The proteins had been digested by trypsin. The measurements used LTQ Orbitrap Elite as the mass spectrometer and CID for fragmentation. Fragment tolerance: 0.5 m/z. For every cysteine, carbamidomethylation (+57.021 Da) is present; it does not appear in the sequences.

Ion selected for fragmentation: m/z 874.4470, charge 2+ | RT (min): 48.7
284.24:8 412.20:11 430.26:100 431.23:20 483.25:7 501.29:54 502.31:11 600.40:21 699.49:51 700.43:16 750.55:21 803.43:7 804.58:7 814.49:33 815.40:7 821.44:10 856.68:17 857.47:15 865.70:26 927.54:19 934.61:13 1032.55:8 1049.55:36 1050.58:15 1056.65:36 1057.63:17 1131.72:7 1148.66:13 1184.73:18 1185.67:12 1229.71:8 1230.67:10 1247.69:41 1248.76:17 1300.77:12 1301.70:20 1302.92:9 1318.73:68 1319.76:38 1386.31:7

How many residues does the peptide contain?
It has 16 residues.

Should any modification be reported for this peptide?
Modifications to report: none.

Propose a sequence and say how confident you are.
FTNSNKEIDVVAPGEK (near certain, 99%)

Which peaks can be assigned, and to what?
412.20 → y(4)-18
430.26 → y(4)
431.23 → y(4) isotope
483.25 → y(5)-18
501.29 → y(5)
502.31 → y(5) isotope
600.40 → y(6)
699.49 → y(7)
700.43 → y(7) isotope
750.55 → y(14)^2
803.43 → b(7)-18
814.49 → y(8)
815.40 → y(8) isotope
821.44 → b(7)
865.70 → prec-18^2
927.54 → y(9)
934.61 → b(8)
1032.55 → b(9)-17
1049.55 → b(9)
1050.58 → b(9) isotope
1056.65 → y(10)
1057.63 → y(10) isotope
1131.72 → b(10)-17
1148.66 → b(10)
1184.73 → y(11)
1185.67 → y(11) isotope
1229.71 → b(11)-18
1230.67 → b(11)-17
1247.69 → b(11)
1248.76 → b(11) isotope
1300.77 → b(12)-18
1301.70 → b(12)-17
1318.73 → b(12)
1319.76 → b(12) isotope

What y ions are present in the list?
y4, y5, y6, y7, y8, y9, y10, y11 and y14.

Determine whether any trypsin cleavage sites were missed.
Yes: after K6 (1 in all).